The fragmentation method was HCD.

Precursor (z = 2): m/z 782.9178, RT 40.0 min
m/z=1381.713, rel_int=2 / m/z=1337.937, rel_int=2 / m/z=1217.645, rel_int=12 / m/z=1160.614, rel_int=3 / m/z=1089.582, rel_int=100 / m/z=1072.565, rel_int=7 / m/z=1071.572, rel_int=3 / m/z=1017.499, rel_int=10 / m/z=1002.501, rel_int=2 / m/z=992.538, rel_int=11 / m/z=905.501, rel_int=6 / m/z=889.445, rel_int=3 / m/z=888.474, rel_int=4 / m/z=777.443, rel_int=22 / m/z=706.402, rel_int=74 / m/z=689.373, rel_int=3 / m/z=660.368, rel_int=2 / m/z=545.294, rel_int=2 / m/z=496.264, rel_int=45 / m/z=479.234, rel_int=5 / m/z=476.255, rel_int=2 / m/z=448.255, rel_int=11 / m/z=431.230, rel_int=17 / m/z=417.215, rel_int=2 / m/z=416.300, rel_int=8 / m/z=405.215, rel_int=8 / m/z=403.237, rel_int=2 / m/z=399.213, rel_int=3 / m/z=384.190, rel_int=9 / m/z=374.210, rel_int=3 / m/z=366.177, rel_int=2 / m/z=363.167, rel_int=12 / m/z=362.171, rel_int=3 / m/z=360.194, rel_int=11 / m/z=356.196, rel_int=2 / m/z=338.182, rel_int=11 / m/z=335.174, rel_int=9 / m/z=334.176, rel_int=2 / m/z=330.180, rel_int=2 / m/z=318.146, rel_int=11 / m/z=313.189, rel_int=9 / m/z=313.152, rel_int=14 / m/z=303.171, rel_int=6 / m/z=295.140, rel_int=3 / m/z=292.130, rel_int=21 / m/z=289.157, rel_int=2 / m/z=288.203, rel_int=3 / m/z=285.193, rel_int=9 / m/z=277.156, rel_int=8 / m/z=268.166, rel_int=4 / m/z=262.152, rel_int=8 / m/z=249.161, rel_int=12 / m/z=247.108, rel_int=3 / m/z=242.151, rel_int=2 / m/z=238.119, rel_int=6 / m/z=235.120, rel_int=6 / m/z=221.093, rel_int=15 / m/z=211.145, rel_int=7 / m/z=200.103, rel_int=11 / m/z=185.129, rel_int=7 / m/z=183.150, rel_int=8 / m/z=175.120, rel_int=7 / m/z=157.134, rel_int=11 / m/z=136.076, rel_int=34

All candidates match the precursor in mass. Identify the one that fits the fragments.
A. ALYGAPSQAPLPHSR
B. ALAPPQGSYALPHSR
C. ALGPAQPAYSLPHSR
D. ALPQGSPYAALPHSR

Choose A, ALYGAPSQAPLPHSR. Ion types: b and y; matched: 15 for A, 5 for B, 7 for C and 5 for D.

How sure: 99%
Ions assigned: imm Y (136.076), a2 (157.134), y1 (175.120), PL-CO internal (183.150), b2 (185.129), QA internal (200.103), PL internal (211.145), YG internal (221.093), PH internal (235.120), LY-CO internal (249.161), y2 (262.152), LY internal (277.156), YGA internal (292.130), PSQ-H2O internal (295.140), PSQ internal (313.152), b3-H2O (330.180), LYG internal (334.176), APSQ internal (384.190), y3 (399.213), b4 (405.215), a5 (448.255), b5 (476.255), y4-NH3 (479.234), y4 (496.264), y10++ (545.294), y6-NH3 (689.373), y6 (706.402), y7 (777.443), y8-NH3 (888.474), y8 (905.501), y9 (992.538), y10-H2O (1071.572), y10-NH3 (1072.565), y10 (1089.582), y11 (1160.614), y12 (1217.645)